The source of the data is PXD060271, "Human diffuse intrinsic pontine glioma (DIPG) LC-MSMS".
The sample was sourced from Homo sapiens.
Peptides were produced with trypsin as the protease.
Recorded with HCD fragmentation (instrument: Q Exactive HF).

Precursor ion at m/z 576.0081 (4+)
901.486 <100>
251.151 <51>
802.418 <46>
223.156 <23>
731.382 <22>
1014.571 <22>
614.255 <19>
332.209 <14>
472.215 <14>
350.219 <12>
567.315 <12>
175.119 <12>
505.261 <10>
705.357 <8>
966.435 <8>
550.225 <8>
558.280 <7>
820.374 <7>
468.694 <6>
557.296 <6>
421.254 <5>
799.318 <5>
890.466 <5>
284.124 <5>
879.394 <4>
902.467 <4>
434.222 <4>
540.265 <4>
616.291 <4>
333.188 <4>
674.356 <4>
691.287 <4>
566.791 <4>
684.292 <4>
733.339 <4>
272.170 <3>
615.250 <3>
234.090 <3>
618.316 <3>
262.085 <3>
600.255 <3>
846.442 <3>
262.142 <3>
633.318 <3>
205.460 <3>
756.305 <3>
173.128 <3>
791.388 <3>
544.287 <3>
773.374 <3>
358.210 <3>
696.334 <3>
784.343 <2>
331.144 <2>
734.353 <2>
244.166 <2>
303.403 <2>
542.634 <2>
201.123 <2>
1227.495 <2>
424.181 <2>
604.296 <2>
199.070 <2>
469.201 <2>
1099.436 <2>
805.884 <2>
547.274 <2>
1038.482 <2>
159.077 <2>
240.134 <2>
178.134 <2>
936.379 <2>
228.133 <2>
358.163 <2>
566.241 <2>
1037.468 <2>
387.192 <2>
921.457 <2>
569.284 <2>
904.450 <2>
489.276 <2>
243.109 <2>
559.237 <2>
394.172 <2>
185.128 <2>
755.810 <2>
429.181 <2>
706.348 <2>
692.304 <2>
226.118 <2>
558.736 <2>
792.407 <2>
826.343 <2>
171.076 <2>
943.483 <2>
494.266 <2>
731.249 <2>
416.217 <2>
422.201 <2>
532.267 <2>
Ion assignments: 262.142 y(2) +DK, 434.222 y(4) +TA, 505.261 y(5) +A, 633.318 y(6) +Q, 791.388 y(8) +GT, 472.215 b(4), 684.292 b(6) +PD, 799.318 b(7) +D, 936.379 b(8) +H, 468.694 b(8)++, 1099.436 b(9) +Y, 550.225 b(9)++, 1227.495 b(10) +Q, 614.255 b(10)++, 691.287 b(12)++ +PG, 755.810 b(13)++ +E, 416.217 y(4)-H2O, 616.291 y(6)-NH3, 773.374 y(8)-H2O, 387.192 y(8)-H2O++, 756.305 b(13)++ isotope
Rank 1: READPDDHYQPGEGTQATADK (confidence 0.99)
Formula: C94H141N29O39
Share of listed intensity explained: 17%
Bonds covered: 12 of 20
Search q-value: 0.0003
From protein: Inositol 1,4,5-trisphosphate-gated calcium channel ITPR1 (ITPR1, Q14643)
Location: 1940-1960
Taxon: Homo sapiens
Neutral mass: 2300.003 Da
Residues the ladder does not order: R1-D4, P5-D6, P11-G12, G14-T15, T18-A19, D20-K21